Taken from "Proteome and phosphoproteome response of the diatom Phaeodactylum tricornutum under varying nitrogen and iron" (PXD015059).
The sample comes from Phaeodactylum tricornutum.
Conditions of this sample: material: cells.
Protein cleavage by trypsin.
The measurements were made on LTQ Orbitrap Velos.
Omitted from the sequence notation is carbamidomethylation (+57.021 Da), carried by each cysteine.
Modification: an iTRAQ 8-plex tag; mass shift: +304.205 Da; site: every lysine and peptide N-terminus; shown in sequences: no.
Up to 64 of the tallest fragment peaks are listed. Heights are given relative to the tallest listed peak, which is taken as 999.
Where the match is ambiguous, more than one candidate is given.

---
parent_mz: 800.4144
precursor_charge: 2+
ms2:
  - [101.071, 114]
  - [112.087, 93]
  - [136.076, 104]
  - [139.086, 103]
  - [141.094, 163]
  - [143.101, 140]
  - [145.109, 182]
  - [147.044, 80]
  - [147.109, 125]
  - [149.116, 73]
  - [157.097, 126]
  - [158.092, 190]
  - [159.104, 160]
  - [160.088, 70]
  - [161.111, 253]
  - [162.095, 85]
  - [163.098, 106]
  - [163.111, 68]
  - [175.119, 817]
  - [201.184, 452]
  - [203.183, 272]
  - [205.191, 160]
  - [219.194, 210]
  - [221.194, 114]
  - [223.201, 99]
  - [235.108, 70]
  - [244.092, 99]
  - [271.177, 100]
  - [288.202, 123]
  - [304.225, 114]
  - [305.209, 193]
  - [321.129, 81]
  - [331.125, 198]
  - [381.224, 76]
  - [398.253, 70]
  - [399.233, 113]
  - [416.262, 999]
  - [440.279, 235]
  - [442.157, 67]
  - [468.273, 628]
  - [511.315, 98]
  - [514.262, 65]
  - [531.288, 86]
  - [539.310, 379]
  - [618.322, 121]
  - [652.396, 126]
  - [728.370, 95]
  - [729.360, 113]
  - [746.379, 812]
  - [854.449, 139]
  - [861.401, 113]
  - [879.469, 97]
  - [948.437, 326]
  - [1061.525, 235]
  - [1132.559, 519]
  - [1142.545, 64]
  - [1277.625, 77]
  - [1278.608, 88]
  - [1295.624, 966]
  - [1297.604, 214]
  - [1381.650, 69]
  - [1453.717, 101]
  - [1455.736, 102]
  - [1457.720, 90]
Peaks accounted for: 101.07 = immonium Q, 112.09 = immonium R-NH3, 136.08 = immonium Y, 158.09 = y1-NH3, 175.12 = y1, 244.09 = int(DQ), 271.18 = y2-NH3, 288.20 = y2, 331.13 = int(SDQ), 398.25 = y3-H2O, 399.23 = y3-NH3, 416.26 = y3, 440.28 = a1, 468.27 = b1, 511.32 = a2, 514.26 = y4-NH3, 531.29 = y4, 539.31 = b2, 618.32 = y5, 652.40 = b3, 728.37 = y6-H2O, 729.36 = y6-NH3, 746.38 = y6, 854.45 = b5, 861.40 = y7, 948.44 = y8, 1061.53 = y9, 1132.56 = y10
Proposed sequence: YALSDQSDQLR
Certainty: 0.99
Molecular formula: C61[13C]7H110N19[15N]O24
Theoretical neutral mass: 1598.8207 Da
Matched intensity: 56%
Backbone bonds with an ion: 10 of 10
Organism: Phaeodactylum tricornutum
Measured neutral mass: 1598.814 Da
Residues the ladder does not order: none